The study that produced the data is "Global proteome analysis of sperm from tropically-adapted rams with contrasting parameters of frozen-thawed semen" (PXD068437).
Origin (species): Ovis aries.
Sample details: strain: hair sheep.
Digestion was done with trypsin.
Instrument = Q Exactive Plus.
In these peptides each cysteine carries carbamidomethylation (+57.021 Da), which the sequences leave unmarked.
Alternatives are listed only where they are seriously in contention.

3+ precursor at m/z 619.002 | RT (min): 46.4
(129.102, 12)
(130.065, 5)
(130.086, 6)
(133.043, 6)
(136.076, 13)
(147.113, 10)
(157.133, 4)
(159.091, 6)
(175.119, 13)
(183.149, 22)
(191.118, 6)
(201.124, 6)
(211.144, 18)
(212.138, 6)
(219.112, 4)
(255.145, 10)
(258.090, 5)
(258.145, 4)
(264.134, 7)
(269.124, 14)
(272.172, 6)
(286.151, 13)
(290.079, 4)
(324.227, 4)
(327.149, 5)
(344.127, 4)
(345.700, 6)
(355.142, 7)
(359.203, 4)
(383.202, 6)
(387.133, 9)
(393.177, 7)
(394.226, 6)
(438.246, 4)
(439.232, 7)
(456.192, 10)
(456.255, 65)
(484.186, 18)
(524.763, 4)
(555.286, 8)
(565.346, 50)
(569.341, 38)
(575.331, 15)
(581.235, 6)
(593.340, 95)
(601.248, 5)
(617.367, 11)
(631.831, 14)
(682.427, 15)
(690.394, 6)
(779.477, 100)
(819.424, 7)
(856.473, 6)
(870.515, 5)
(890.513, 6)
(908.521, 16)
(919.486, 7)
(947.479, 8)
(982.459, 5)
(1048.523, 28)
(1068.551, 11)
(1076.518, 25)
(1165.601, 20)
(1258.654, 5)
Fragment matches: 175.12 is y1 | 272.17 is y2 | 359.20 is y3 | 456.26 is y4 | 569.34 is y5 | 682.43 is y6 | 779.48 is y7 | 908.52 is y8 | 1068.55 is y9 | 1165.60 is y10 | 631.83 is y11^2+ | 286.15 is b2 | 383.20 is b3 | 593.34 is b5 | 690.39 is b6 | 345.70 is b6^2+ | 394.23 is b7^2+ | 947.48 is b8 | 1076.52 is b9 | 255.15 is y2-NH3 | 438.25 is y4-H2O | 439.23 is y4-NH3 | 890.51 is y8-H2O | 269.12 is b2-NH3 | 575.33 is b5-H2O | 565.35 is a5 | 919.49 is a8 | 1048.52 is a9 | 183.15 is int(PL-CO) | 211.14 is int(PL) | 258.09 is int(PC) | 290.08 is int(CE) | 324.23 is int(PIL) | 355.14 is int(PPC) | 387.13 is int(PCE) | 484.19 is int(PPCE) | 581.24 is int(PPCEP) | 133.04 is C(cam) immonium
Matches:
  ERPPLPPCEPILPSPR | confident
Monoisotopic mass: 1853.9822 Da; Bond coverage: 13 of 15; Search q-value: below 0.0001; Protein: Cylicin 1 (CYLC1, A0AC11C7W4); Location: 661-676; Protein's organism: Ovis aries; Observed mass: 1853.984 Da; Residues the ladder does not order: E1-R2, P4-L5